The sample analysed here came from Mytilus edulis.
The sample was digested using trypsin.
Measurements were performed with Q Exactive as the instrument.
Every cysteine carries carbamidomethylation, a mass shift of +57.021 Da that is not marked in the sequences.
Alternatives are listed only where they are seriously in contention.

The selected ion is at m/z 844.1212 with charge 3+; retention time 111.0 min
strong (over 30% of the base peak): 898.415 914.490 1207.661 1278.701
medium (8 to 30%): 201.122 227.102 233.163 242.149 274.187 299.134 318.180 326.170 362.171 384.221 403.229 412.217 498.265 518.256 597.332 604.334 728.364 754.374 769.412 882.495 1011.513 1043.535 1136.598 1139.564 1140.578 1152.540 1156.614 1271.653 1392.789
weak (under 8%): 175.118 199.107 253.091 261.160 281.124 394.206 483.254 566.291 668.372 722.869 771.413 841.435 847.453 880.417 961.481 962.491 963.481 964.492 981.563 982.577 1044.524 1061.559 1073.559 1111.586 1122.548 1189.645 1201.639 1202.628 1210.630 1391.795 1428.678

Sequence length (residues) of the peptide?
Residue count: 26.

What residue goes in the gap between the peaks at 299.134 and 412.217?
They sit 113.083 apart, and that matches leucine or isoleucine (L/I) (residue mass 113.084).

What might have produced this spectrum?
SGPGIATGGAEIQIAPEVLTAVHDVK
Estimated confidence: near certain, 99%

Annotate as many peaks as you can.
y4+ = 498.27, y5+ = 597.33, y6+ = 668.37, y7+ = 769.41, y8+ = 882.50, y9+ = 981.56, y11+ = 1207.66, y11++ = 604.33, y12+ = 1278.70, y13+ = 1391.80, b4+ = 299.13, b5+ = 412.22, b6+ = 483.25, b11+ = 898.42, b12+ = 1011.51, b13+ = 1139.56, y11-H2O+ = 1189.65, y23-NH3++ = 1136.60, b4-H2O+ = 281.12, b5-H2O+ = 394.21, b7-H2O+ = 566.29, b11-H2O+ = 880.42, b13-NH3+ = 1122.55, a5+ = 384.22, internal PE-CO = 199.11, internal PE = 227.10, internal IQ = 242.15, internal HD = 253.09, internal PEV = 326.17, y13+ isotope = 1392.79

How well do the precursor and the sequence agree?
Compared with the calculated m/z (844.1219), the error amounts to -0.8 ppm.